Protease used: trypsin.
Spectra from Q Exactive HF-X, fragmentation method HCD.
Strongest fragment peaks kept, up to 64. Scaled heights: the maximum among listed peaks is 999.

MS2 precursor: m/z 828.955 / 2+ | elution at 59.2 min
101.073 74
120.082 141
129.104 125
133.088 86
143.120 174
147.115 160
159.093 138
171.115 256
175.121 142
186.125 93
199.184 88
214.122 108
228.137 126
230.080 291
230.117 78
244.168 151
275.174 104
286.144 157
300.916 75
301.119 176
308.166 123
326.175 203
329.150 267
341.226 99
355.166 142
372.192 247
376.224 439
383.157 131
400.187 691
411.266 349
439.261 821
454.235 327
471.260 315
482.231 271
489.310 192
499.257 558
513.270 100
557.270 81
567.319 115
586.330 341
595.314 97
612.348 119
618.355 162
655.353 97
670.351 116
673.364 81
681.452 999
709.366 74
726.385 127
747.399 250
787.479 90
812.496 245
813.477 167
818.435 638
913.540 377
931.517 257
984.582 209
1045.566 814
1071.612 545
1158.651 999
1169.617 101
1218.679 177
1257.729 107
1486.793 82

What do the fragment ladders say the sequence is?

Precursor (2+) at m/z 828.955: neutral mass 1655.895 Da.

Starting from water plus a proton (19.018), the y series reads from the C-terminus:
y1 147.115: +128.097 = K
y2 275.174: +128.059 = Q
y3 376.224: +101.050 = T
y4 489.310: +113.086 = L/I
y5 618.355: +129.045 = E
y6 747.399: +129.044 = E
y7 818.435: +71.036 = A
y8 931.517: +113.082 = L/I
y9 1045.566: +114.049 = N
y10 1158.651: +113.085 = L/I
y11 1257.729: +99.078 = V
y13 1486.793: +229.064 = perhaps D + N (order unknown)
Remainder from the last y ion to MH+: 170.11 = perhaps A + V, or G + L/I (order unknown)

b ladder, starting at 1.007 for a proton, read from the N-terminus:
b2 171.115: +170.108 = perhaps A + V, or G + L/I (order unknown)
b3 286.144: +115.029 = D
b4 400.187: +114.043 = N
b5 499.257: +99.070 = V
b6 612.348: +113.091 = L/I
b7 726.385: +114.037 = N

Reading, N- to C-terminus: [170.108 Da]DNVLNLAEELTQK (unresolved stretches are given as masses). L = Leu or Ile.

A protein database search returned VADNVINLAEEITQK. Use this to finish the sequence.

170.108: VA, 170.106 by calculation
Calculated mass 1655.873 Da; observed 1655.895 Da.

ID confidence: 0.99
Peaks accounted for: 101.073 Imm-Q, 129.104 y_1-H2O, 143.120 a_2, 147.115 y_1, 171.115 b_2, 186.125 internal NV-CO, 214.122 internal NV, 228.137 internal IN, 230.080 internal DN, 230.117 internal TQ, 275.174 y_2, 286.144 b_3, 301.119 internal ADN, 329.150 internal DNV, 372.192 a_4, 376.224 y_3, 383.157 b_4-NH3, 400.187 b_4, 471.260 a_5, 482.231 b_5-NH3, 489.310 y_4, 499.257 b_5, 595.314 b_6-NH3, 612.348 b_6, 618.355 y_5, 709.366 b_7-NH3, 726.385 b_7, 747.399 y_6, 818.435 y_7, 931.517 y_8, 1045.566 y_9, 1158.651 y_10, 1257.729 y_11, 1486.793 y_13